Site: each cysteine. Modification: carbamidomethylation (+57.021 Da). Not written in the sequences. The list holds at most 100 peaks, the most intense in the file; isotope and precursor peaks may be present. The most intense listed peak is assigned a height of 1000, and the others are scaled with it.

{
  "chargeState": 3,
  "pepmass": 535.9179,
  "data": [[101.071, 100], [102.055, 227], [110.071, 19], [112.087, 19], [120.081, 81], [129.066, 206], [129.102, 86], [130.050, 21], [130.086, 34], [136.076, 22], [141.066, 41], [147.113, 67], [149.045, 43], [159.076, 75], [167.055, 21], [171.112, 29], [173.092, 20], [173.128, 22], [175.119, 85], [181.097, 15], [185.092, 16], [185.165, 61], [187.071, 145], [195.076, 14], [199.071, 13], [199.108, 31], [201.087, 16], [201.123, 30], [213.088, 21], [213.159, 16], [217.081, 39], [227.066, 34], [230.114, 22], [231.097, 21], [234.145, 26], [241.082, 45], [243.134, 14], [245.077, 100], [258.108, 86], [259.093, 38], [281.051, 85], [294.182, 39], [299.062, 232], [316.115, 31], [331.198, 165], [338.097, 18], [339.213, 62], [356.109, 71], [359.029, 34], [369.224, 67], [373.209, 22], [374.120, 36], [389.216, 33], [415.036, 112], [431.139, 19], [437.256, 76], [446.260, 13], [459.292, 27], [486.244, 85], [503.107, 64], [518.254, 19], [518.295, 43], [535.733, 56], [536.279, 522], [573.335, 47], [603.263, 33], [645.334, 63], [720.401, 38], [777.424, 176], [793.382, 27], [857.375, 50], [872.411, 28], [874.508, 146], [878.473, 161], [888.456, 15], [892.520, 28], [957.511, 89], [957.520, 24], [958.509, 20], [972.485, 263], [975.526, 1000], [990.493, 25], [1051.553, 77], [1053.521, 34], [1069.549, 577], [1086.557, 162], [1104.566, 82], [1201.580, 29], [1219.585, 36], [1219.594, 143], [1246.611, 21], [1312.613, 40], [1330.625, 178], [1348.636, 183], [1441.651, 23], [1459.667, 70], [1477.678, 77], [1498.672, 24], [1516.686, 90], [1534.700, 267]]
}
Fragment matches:
147.113,y1 +K
234.145,y2 +S
331.198,y3 +P
459.292,y4 +K
573.335,y5 +N
720.401,y6 +F
777.424,y7 +G
389.216,y7²⁺
878.473,y8 +T
975.526,y9 +P
1104.566,y10 +E
1219.594,y11 +D
1348.636,y12 +E
1477.678,y13 +E
1534.700,y14 +G
129.066,b2 +AG
258.108,b3 +E
129.102,y1-H2O
130.086,y1-NH3
957.511,y9-H2O
1086.557,y10-H2O
1201.580,y11-H2O
1330.625,y12-H2O
1459.667,y13-H2O
1516.686,y14-H2O
101.071,a2
230.114,a3
141.066,int(TG-H2O)
159.076,int(TG)
171.112,int(PT-CO)
181.097,int(PT-H2O)
185.092,int(PS)
187.071,int(GE)
199.108,int(PT)
217.081,int(ED-CO)
227.066,int(ED-H2O)
231.097,int(EE-CO)
241.082,int(EE-H2O)
245.077,int(ED)
259.093,int(EE)
316.115,int(GEE)
356.109,int(EED-H2O)
374.120,int(EED)
431.139,int(GEED)
645.334,int(PTGFNK)
102.055,imm. E
120.081,imm. F
958.509,y9-H2O iso1
Top candidate: AGEEDEPTGFNKPSK, 99%
Elemental formula: C68H104N18O27 | Calculated mass: 1604.7318 Da | Intensity explained: 58% | Bonds covered: 14 of 14 | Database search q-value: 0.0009 | Order taken from the database: none

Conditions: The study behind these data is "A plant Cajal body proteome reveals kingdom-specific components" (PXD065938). The sample was sourced from Nicotiana benthamiana. Experimental condition: material: leaf nuclear fractions and isolated Cajal bodies; extract: fluorescence-activated sorted nuclei and particles, crosslink reversed; method: label-free, Orbitrap Exploris 480, top20 HCD; pooled peak list. Enzymatic digestion was performed using trypsin. The peak lists were processed by MaxQuant, which moves fragments of known charge to their 1+ m/z.